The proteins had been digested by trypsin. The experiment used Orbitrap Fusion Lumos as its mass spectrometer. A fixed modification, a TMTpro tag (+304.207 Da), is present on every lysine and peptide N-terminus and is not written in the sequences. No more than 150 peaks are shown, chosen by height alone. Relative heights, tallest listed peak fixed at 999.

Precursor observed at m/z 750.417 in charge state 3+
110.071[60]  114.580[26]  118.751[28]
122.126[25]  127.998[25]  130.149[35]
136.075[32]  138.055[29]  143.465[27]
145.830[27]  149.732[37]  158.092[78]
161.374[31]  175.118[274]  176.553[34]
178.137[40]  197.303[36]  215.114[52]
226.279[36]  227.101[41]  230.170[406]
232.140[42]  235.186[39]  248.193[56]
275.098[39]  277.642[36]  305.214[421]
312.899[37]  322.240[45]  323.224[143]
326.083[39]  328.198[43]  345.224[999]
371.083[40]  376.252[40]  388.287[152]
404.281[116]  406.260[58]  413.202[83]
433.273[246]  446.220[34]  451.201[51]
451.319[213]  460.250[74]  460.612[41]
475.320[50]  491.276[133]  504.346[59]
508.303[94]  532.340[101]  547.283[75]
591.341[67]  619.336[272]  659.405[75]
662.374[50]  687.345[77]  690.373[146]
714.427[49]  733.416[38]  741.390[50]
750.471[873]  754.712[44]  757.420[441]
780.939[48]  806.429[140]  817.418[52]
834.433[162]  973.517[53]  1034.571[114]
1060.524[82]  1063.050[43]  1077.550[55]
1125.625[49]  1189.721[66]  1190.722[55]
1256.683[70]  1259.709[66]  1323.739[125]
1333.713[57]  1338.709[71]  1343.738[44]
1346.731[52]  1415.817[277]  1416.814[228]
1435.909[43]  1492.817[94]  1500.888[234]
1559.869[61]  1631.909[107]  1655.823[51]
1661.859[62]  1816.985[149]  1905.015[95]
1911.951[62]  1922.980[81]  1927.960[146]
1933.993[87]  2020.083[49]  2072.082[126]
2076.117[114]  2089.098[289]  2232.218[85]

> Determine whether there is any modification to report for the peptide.
The answer is no.

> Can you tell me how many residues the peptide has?
Peptide length = 16 residues.

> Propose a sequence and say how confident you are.
1. EGQAGSPEKPLSDLGR | 99%

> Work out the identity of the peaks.
175.118 -> y1; 232.140 -> y2; 345.224 -> y3; 460.250 -> y4; 547.283 -> y5; 757.420 -> y7; 1189.721 -> y8; 1415.817 -> y10; 1559.869 -> y12; 491.276 -> b2; 619.336 -> b3; 690.373 -> b4; 834.433 -> b6; 1060.524 -> b8; 1492.817 -> b9; 1905.015 -> b13; 158.092 -> y1-NH3; 215.114 -> y2-NH3; 328.198 -> y3-NH3; 406.260 -> a1; 591.341 -> a3; 662.374 -> a4; 806.429 -> a6; 413.202 -> internal-PLSD; 659.405 -> internal-PEK; 305.214 -> whole tag; 1190.722 -> y8 isotope; 1416.814 -> y10 isotope